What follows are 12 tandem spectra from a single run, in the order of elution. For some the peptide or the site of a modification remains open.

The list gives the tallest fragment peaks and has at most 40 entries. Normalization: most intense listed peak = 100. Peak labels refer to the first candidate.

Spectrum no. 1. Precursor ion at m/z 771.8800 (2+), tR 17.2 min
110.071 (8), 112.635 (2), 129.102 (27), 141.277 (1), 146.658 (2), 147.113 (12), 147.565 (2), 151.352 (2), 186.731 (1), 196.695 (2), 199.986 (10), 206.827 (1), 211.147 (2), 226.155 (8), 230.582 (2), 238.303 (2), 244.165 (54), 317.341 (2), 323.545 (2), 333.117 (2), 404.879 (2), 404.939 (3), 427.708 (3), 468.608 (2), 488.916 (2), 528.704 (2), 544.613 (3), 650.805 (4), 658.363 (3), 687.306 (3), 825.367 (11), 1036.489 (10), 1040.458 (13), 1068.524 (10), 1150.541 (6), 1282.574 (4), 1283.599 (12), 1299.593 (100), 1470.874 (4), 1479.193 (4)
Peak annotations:
147.113,y1 +K
244.165,y2 +P
687.306,y6
1068.524,y9 +PQR
1299.593,b11
129.102,y1-18
226.155,y2-18
1282.574,b11-17
Peptide call: KMSQPQRPAC(cam)DPK, probability 0.90
Intensity explained: 63%
Bonds covered: 4 of 12
Precursor neutral mass: 1541.745 Da

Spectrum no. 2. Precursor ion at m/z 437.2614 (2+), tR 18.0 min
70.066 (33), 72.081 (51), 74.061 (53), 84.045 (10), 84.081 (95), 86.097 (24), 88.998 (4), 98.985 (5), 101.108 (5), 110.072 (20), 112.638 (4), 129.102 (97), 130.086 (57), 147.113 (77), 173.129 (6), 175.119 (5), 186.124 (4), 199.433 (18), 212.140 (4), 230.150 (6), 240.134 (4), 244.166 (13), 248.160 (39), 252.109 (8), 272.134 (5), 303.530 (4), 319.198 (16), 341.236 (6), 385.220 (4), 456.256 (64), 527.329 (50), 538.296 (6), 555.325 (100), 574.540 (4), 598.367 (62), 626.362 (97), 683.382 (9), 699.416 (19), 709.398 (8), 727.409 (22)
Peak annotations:
147.113,y1 +K
248.160,y2 +T
319.198,y3 +A
272.134,b2 +RD
385.220,b3 +I
456.256,b4 +A
555.325,b5 +V
626.362,b6 +A
727.409,b7 +T
129.102,y1-18
130.086,y1-17
230.150,y2-18
538.296,b5-17
709.398,b7-18
527.329,a5
598.367,a6
699.416,a7
72.081,imm V
74.061,imm T
84.081,imm K-17
86.097,imm L/I
101.108,imm K
Peptide call: RDIAVATK, probability 0.99
Intensity explained: 86%
Bonds covered: 6 of 7
From protein: Putative tetratricopeptide protein (G4VA50)
Precursor neutral mass: 872.508 Da

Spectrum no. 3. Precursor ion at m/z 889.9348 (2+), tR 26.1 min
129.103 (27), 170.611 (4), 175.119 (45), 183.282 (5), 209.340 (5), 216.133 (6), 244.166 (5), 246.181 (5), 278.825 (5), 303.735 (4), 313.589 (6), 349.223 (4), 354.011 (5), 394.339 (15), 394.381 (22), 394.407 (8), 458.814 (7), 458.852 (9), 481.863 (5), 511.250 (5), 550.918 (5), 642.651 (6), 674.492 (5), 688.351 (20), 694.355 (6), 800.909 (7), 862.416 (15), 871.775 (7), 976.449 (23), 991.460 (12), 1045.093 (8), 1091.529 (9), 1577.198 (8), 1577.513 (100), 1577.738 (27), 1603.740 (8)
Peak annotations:
246.181,y2 +VK
688.351,y6
862.416,y8 +SS
991.460,y9 +E
216.133,b2 +SK
1091.529,b10
129.103,y1-18
Peptide call: SKETQTIESSPESEVK, probability 0.90
Intensity explained: 20%
Bonds covered: 5 of 15
From protein: SH3_10 domain-containing protein (A0A5K4F489)
Precursor neutral mass: 1777.855 Da

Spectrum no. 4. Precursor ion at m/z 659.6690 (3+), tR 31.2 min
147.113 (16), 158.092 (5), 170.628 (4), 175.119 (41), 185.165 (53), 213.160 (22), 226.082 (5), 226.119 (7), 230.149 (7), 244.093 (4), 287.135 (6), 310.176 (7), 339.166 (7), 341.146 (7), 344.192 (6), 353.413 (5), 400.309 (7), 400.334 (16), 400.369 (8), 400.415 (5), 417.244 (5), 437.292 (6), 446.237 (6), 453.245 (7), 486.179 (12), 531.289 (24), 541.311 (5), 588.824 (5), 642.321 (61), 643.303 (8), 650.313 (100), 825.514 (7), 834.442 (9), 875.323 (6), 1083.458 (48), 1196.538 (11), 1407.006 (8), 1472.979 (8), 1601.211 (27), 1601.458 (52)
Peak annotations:
147.113,y1 +K
310.176,y2 +Y
650.313,y5 +PEN
1083.458,y10
1196.538,y11 +I
213.160,b2 +LV
185.165,a2
341.146,PEN internal
344.192,TKN internal
453.245,NPQI internal
Peptide call: LVTKNPQIGSSSDPENYK, probability 0.90
Intensity explained: 42%
Bonds covered: 6 of 17
From protein: Putative l-lactate dehydrogenase (G4VRF8)
Precursor neutral mass: 1975.985 Da

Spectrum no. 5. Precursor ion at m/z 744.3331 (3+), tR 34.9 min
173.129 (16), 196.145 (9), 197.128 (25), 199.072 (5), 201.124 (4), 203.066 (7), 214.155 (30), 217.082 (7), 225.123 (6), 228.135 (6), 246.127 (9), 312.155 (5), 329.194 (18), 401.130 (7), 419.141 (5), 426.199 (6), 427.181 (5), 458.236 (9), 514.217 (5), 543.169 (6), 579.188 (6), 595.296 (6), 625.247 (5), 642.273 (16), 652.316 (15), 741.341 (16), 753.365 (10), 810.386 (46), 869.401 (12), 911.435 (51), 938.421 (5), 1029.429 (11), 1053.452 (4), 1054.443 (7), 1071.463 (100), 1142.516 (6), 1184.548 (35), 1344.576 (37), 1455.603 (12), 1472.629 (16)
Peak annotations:
329.194,y3 +GPR
458.236,y4 +E
595.296,y5 +H
652.316,y6 +G
753.365,y7 +T
810.386,y8 +G
911.435,y9 +T
1071.463,y10 +C(cam)
1184.548,y11 +I
1344.576,y12 +C(cam)
1472.629,y13 +Q
1053.452,y10-18
1054.443,y10-17
1455.603,y13-17
225.123,b2-17
312.155,b3-17
426.199,b4-18
427.181,b4-17
514.217,b5-17
642.273,b6-18
741.341,b7-18
869.401,b8-18
1029.429,b9-18
1142.516,b10-18
214.155,a2
173.129,IS-28 internal
199.072,SE-18 internal
201.124,IS internal
203.066,SD internal
217.082,SE internal
228.135,VQ internal
419.141,SDSE internal
Peptide call: QISDSEVQC(cam)IC(cam)TGTGHEGPR, probability 0.99
Intensity explained: 88%
Bonds covered: 11 of 19
Precursor neutral mass: 2229.977 Da

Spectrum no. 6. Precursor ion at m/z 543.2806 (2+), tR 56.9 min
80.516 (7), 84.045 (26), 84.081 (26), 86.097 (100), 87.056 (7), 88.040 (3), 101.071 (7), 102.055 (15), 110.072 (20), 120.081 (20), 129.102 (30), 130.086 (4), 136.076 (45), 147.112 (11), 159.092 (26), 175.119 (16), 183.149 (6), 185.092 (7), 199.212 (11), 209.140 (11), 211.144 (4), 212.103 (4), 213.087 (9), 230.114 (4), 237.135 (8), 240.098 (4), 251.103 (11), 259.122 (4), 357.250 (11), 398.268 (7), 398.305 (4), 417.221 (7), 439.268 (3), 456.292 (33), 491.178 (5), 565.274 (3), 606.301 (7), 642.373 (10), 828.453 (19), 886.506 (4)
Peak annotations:
175.119,y1 +R
456.292,y4 +PIA
642.373,y5 +W
828.453,y6 +W
439.268,y4-17
240.098,b2-18
101.071,a1
230.114,a2
84.045,imm E-18
86.097,imm L/I
102.055,imm E
159.092,imm W
Peptide call: QEWWPIAR, probability 0.99
Intensity explained: 47%
Bonds covered: 4 of 7
From protein: Titin (A0A5K4F423)
Precursor neutral mass: 1084.547 Da

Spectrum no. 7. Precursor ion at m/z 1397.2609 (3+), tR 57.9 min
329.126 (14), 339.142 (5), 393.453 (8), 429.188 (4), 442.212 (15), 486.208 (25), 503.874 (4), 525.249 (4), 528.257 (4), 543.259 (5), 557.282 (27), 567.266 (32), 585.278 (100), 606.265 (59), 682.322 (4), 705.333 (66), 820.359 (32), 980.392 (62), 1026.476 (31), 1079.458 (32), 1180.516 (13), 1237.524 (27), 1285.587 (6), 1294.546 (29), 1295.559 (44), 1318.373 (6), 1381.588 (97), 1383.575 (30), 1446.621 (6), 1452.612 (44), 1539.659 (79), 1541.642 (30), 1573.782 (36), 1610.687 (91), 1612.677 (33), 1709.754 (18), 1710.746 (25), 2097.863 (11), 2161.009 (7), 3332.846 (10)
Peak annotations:
606.265,y5
705.333,y6 +V
820.359,y7 +D
980.392,y8 +C(cam)
1079.458,y9 +V
1180.516,y10 +T
1237.524,y11 +G
1294.546,y12 +G
1381.588,y13 +S
1452.612,y14 +A
1539.659,y15 +S
1610.687,y16 +A
1709.754,y17 +V
339.142,b4
486.208,b5 +F
585.278,b6 +V
682.322,b7 +P
1026.476,b10 +C(cam)AL
1285.587,b13 +TSA
567.266,b6-18
557.282,a6
329.126,PC(cam)A internal
429.188,HSGF internal
442.212,PC(cam)AL internal
543.259,PC(cam)ALT internal
1295.559,y12 M+1
1710.746,y17 M+1
Peptide call: GHSGFVPC(cam)ALTSAC(cam)TTNSDEDC(cam)IVASASGGTVC(cam)DVGC(cam)DVR, probability 0.99
Intensity explained: 84%
Bonds covered: 19 of 39
From protein: TROVE domain-containing protein (A0A5K4F4H8)
Precursor neutral mass: 4188.761 Da

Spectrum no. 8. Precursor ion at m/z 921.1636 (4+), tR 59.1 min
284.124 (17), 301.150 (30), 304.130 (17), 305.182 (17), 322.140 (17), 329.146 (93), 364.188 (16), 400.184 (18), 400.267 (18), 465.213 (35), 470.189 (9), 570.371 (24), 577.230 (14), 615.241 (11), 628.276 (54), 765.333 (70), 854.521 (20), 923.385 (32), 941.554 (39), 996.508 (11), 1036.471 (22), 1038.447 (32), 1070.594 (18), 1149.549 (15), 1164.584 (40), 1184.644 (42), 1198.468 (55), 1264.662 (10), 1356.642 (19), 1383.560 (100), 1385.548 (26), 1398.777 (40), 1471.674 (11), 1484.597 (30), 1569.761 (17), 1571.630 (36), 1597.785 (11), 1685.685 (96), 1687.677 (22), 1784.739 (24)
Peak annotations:
305.182,y3 +ASK
465.213,y4 +C(cam)
628.276,y5 +Y
765.333,y6 +H
1038.447,y8 +C(cam)L
1198.468,y9 +C(cam)
1383.560,y11 +GQ
1484.597,y12 +T
1571.630,y13 +S
1685.685,y14 +N
1784.739,y15 +V
329.146,b3 +DNV
400.184,b4 +A
470.189,b5-17
301.150,a3
304.130,ASY-18 internal
322.140,ASY internal
364.188,SYL internal
Peptide call: DNVASYLIEQEHADVNVVNSTGQC(cam)C(cam)LHYC(cam)ASK, probability 0.90
Intensity explained: 61%
Bonds covered: 13 of 31
Precursor neutral mass: 3680.625 Da
Probable second peptide in the scan: MTDDGVLMLEAPVKVDQNQSLTLNESGQVAVRPK, charge 4, m/z 921.48; its peaks: y3 400.267, y5 570.371, y8 854.521, y9 941.554, y10 1070.594, y11 1184.644, y13 1398.777

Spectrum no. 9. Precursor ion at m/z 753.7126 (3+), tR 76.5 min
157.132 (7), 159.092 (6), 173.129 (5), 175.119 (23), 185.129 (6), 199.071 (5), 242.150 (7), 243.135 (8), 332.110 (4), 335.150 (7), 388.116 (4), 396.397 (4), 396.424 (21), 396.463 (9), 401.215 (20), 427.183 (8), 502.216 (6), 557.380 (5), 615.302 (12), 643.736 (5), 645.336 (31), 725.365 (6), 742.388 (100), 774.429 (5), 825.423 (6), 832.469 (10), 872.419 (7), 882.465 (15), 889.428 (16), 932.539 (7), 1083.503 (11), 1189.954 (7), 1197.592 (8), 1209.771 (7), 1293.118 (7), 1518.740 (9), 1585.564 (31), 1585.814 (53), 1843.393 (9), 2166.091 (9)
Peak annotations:
175.119,y1 +R
401.215,y3 +PE
645.336,y5 +PF
742.388,y6 +P
889.428,y7 +M(ox)
185.129,b2 +IA
615.302,b6
725.365,y6-17
825.423,y7-64
882.465,b9-18
157.132,a2
243.135,LE internal
332.110,TDD internal
Peptide call: IATDDVLATVLEEM(ox)PPFPER, probability 0.90
Intensity explained: 48%
Bonds covered: 7 of 19
From protein: AP-2 complex subunit alpha (A0A3Q0KHN0)
Precursor neutral mass: 2258.116 Da

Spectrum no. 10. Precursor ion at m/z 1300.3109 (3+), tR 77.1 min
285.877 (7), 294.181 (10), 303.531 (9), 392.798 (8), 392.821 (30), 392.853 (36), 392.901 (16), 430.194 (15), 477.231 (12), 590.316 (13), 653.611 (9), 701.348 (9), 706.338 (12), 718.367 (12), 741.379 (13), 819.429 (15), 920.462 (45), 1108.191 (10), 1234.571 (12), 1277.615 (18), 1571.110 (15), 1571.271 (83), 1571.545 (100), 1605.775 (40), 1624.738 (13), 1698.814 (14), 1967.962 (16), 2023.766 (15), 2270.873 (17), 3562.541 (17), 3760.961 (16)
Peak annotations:
477.231,y4
590.316,y5 +L
718.367,y6 +Q
819.429,y7 +T
920.462,y8 +T
1277.615,y11 +DEL
1605.775,y14 +TLN
430.194,b4
741.379,b7 +PTI
701.348,y6-17
1571.271,y28-17^2
Peptide call: SEVNPTIISDNQC(cam)NPGLVNLQTLNDELTTQLNESK, probability 0.90
Intensity explained: 42%
Bonds covered: 9 of 34
Precursor neutral mass: 3897.911 Da

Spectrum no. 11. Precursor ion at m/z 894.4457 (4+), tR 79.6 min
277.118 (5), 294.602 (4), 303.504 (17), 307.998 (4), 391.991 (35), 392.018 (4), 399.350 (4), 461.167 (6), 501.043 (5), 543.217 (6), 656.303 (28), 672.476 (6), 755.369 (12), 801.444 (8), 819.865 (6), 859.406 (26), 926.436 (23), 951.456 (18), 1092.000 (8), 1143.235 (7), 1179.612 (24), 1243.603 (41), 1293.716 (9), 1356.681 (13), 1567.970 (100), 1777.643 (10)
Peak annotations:
859.406,y8
1243.603,y12
1356.681,y13 +I
277.118,b2 +EF
543.217,b4 +HE
656.303,b5 +I
755.369,b6 +V
926.436,b8 +NG
1179.612,y12-64
Peptide call: EFHEIVNGPLSEYLLNSFEIGDIVGNHASM(ox)VK, probability 0.90
Intensity explained: 41%
Bonds covered: 8 of 31
From protein: Adenylyl cyclase-associated protein (G4LVI8)
Precursor neutral mass: 3573.754 Da

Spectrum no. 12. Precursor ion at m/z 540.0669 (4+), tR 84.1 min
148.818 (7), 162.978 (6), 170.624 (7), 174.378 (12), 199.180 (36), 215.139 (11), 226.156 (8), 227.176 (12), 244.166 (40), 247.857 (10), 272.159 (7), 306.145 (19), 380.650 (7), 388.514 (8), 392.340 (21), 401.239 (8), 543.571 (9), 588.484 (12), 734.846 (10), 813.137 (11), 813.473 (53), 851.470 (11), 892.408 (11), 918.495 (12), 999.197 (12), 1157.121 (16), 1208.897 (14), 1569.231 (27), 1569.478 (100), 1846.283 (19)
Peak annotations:
244.166,y2 +PK
227.176,b2 +IL
401.239,b4 +SS
813.473,b8
226.156,y2-18
199.180,a2
272.159,ITG internal
306.145,TGF internal
Peptide call: ILSSLDALITGFIYLRHPK, probability 0.60; something else, probability 0.40
Precursor neutral mass: 2156.238 Da

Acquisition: The sample originates from Schistosoma mansoni. Recorded for this sample: material: esophageal fragment; time: adult, 45 days after mouse infection. Protease for the digest: trypsin.